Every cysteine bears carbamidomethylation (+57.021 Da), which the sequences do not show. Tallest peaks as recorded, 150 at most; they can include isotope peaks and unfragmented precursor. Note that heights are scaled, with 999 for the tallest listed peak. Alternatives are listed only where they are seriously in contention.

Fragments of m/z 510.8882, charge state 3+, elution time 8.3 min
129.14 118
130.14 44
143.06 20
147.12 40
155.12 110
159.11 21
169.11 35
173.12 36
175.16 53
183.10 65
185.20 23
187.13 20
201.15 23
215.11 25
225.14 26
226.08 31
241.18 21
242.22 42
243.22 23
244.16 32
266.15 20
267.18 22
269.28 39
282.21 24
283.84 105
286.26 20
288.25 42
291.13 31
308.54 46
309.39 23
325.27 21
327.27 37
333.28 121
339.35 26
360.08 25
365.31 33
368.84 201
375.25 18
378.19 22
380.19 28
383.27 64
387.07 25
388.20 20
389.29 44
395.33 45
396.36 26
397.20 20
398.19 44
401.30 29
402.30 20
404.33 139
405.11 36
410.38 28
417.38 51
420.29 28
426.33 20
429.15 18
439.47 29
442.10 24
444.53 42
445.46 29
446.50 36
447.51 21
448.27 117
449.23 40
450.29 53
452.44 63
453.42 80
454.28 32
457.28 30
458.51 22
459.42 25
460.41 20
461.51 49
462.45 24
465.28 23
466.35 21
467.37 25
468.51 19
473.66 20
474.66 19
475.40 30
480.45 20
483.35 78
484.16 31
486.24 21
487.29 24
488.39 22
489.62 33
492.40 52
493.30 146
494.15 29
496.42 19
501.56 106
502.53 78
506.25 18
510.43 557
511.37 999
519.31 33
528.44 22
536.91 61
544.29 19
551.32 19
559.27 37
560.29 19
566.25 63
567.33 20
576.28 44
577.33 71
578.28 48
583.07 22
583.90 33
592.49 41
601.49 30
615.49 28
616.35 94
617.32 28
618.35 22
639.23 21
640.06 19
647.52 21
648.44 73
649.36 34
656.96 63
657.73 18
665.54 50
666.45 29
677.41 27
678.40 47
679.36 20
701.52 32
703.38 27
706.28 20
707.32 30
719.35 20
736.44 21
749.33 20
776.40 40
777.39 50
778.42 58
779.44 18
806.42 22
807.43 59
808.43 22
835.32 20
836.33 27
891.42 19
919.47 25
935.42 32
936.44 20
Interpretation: EAEEHQ(deam)ETQCLR [65%]; or EAEEHQETQ(deam)CLR [35%]
Source protein: Retinoic acid receptor responder protein 2 (RARRES2, Q99969); Location: 126-137
Annotation for the leading candidate:
  448.27 y3
  183.10 b2-H2O
  536.91 y8++
  175.16 y1
  576.28 y4
  288.25 y2
  449.23 y3 M+1
  701.52 y11++
  935.42 y7
  601.49 y9++
  677.41 y5
  201.15 b2
  806.42 y6
  936.44 y7 M+1

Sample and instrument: Sample origin: Homo sapiens. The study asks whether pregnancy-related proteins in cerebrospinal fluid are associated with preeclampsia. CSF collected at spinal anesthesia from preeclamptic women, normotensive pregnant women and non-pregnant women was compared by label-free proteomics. The digestion used trypsin. For these measurements the instrument was Orbitrap Fusion Lumos and fragmentation was done by HCD. Fragment tolerance: 0.5 m/z.